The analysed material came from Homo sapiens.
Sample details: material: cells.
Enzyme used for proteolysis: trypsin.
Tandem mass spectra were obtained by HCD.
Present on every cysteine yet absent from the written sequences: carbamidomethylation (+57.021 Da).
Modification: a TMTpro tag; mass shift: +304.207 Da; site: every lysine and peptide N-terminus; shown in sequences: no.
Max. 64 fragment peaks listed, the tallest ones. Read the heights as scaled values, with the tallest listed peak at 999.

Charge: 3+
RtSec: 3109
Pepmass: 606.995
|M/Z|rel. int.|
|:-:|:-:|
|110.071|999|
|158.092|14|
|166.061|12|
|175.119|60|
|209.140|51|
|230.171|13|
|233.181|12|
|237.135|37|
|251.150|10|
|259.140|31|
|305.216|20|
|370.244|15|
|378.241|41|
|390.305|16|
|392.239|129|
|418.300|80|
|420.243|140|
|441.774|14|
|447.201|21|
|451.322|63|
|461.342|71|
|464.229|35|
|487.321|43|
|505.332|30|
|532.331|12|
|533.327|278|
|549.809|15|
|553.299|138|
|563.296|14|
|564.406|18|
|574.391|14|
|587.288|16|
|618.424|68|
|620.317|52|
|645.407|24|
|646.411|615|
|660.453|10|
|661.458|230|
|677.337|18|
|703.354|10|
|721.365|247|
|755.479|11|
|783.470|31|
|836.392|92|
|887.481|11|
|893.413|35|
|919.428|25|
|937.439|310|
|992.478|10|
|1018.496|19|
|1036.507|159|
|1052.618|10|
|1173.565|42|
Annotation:
- 175.119: y1 +R
- 464.229: y4 +GMT
- 563.296: y5 +V
- 620.317: y6 +G
- 721.365: y7 +T
- 836.392: y8 +D
- 937.439: y9 +T
- 1036.507: y10 +V
- 1173.565: y11 +H
- 587.288: y11++
- 420.243: b1 +N(+0.98)
- 533.327: b2 +L
- 646.411: b3 +L
- 783.470: b4 +H
- 392.239: b4++
- 441.774: b5++ +V
- 549.809: b7++ +TD
- 158.092: y1-NH3
- 259.140: y2-NH3
- 447.201: y4-NH3
- 703.354: y7-H2O
- 919.428: y9-H2O
- 1018.496: y10-H2O
- 505.332: a2
- 209.140: int(HV-CO)
- 237.135: int(HV)
- 251.150: int(LH)
- 110.071: imm. H
- 305.216: tag ion
Proposed peptide: N(+0.98)LLHVTDTGVGMTR
Assignment confidence: secure
Mods: deamidation on N1
Formula: C71[13C]7H132N20[15N]2O25S
Bonds covered: 11 of 13
Taxon: Homo sapiens
Measured neutral mass: 1817.963 Da